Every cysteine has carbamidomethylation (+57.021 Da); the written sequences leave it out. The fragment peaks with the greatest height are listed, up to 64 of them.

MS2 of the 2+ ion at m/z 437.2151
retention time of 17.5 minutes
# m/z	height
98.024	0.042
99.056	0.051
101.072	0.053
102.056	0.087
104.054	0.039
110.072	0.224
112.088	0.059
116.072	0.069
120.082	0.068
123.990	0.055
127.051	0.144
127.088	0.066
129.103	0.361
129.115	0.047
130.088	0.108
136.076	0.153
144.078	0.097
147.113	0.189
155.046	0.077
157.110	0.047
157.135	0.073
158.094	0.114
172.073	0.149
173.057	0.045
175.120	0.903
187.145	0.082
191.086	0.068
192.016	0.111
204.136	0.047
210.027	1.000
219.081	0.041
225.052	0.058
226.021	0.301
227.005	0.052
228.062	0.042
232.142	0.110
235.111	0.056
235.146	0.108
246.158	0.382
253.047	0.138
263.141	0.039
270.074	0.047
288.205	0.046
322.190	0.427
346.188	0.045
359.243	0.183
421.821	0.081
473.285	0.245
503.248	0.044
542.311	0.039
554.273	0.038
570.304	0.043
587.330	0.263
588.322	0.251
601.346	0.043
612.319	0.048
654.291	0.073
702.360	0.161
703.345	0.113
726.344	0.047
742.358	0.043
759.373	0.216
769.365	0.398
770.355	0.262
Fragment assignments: 175.120 is y1 +R, 246.158 is y2 +A, 359.243 is y3 +I, 473.285 is y4 +N, 587.330 is y5 +N, 702.360 is y6 +D, 759.373 is y7 +G, 172.073 is b2 +NG, 157.110 is y1-H2O, 158.094 is y1-NH3, 570.304 is y5-NH3, 742.358 is y7-NH3, 155.046 is b2-NH3, 270.074 is b3-NH3, 144.078 is a2, 112.088 is imm. R-NH3, 129.115 is imm. R
Peptide candidates:
1. NGDNNIAR (0.99)
PTMs: none
Calculated monoisotopic mass: 872.4100 Da
Mass error: +6.4 ppm
Explained intensity: 34%
Bonds covered: 7 of 7
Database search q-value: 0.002
Order not fixed by the main ion series: none

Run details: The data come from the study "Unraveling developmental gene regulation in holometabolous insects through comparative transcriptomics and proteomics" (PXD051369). Derived from Bombyx mori. Protease for the digest: trypsin. Mass spectrometer: Orbitrap Exploris 480. Fragmentation method: HCD.